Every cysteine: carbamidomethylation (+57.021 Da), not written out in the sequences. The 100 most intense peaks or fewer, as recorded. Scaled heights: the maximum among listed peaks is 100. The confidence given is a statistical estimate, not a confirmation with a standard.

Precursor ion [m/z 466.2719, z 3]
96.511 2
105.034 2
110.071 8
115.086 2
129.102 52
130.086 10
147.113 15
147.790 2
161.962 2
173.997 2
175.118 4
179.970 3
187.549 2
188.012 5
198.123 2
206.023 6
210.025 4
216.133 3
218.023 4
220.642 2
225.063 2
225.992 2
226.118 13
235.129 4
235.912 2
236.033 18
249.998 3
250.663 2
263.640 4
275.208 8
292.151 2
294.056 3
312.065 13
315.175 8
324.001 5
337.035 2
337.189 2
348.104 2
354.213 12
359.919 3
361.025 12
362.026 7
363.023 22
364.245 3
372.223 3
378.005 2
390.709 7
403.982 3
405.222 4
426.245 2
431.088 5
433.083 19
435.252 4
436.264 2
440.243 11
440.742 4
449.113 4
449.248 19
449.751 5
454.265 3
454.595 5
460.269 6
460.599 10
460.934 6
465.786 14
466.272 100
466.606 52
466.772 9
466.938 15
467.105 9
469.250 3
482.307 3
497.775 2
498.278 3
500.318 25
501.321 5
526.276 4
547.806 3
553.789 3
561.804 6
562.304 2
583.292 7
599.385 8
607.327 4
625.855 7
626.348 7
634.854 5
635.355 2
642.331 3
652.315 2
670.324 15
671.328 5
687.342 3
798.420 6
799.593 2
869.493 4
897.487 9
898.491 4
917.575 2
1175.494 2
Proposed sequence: RSAPGGGSKVPQKK 99%
Modifications: none | Theoretical neutral mass: 1395.7946 Da | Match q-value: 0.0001 | Protein: Nucleophosmin (NPM1, P06748) | Taxon: Homo sapiens | Observed mass: 1395.794 Da | Residues the ladder does not order: R1-A3, P4-G5
Peak annotations:
prec^3+ 466.27
prec^3+ M+1 466.61
y1-H2O 129.10
y4 500.32
b10^2+ 449.25
y1 147.11
b8 670.32
prec^3+ M+2 466.94
int(APG) 226.12
int(PQK) 354.21
b10-H2O^2+ 440.24
prec-NH3^3+ 460.60
y1-NH3 130.09
b10 897.49
y5 599.39
y2 275.21
b3 315.18
b13^2+ 625.86
b7 583.29
b9-H2O^2+ 390.71
b9 798.42
prec-H2O^3+ 460.27
prec-NH3^3+ M+1 460.93
b12^2+ 561.80
y4 M+1 501.32
b8 M+1 671.33
b10^2+ M+1 449.75
a10 869.49
b10 M+1 898.49
b10-H2O^2+ M+1 440.74
b6^2+ 263.64
b6 526.28
b5^2+ 235.13
b5 469.25
y4-H2O 482.31
a6 498.28
a8 642.33
y6^2+ 364.25
int(GSKV) 372.22
b11^2+ 497.78
b7^2+ 292.15
y4^2+ 250.66
b12^2+ M+1 562.30
b8-H2O 652.32

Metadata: Species in the dataset: Homo sapiens and Mus musculus. Peptides were produced with trypsin as the protease. MS used: Q Exactive.